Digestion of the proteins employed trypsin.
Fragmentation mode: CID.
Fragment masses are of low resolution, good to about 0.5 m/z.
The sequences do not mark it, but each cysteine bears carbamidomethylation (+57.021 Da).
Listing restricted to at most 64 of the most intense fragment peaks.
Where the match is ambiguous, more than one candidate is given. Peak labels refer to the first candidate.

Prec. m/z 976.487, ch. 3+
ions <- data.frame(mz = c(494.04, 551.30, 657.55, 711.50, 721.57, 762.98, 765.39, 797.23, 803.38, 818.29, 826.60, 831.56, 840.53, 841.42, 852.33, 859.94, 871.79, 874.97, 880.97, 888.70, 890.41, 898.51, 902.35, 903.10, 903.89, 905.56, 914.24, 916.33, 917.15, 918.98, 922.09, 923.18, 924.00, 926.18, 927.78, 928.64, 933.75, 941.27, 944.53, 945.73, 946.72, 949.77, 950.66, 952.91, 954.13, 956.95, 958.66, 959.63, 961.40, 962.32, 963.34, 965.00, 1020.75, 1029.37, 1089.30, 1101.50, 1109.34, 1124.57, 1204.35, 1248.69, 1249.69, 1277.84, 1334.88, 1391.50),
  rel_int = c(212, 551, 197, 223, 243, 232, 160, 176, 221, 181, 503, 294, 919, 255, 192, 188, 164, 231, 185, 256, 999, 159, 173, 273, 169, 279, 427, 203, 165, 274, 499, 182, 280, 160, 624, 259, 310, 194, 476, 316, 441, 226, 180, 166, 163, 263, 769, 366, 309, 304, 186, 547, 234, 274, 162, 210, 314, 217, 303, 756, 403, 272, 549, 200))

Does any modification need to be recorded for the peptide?
Negative.

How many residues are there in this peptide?
It has 26 residues.

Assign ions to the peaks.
[(494.04, "b_8(2+)"), (551.30, "b_9(2+)"), (657.55, "b_11(2+)"), (711.50, "b_6"), (721.57, "b_12(2+)"), (762.98, "b_13-18(2+)"), (803.38, "b_22(3+)"), (831.56, "b_14-18(2+)"), (840.53, "b_14(2+)"), (852.33, "b_23(3+)"), (890.41, "b_24(3+)"), (914.24, "y_17(2+)"), (927.78, "b_25(3+)"), (961.40, "b_17(2+)"), (1029.37, "y_19(2+)"), (1101.50, "b_9"), (1109.34, "y_20(2+)"), (1204.35, "b_22(2+)"), (1248.69, "y_12"), (1249.69, "y_12 iso1"), (1277.84, "b_23(2+)"), (1334.88, "b_24(2+)"), (1391.50, "b_25(2+)")]

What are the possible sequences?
{"SRPVRDCDDVLQTHPSGTQSGIFNIK": "99%"}

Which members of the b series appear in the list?
b6, b8, b9, b11, b12, b14, b17, b22, b23, b24 and b25.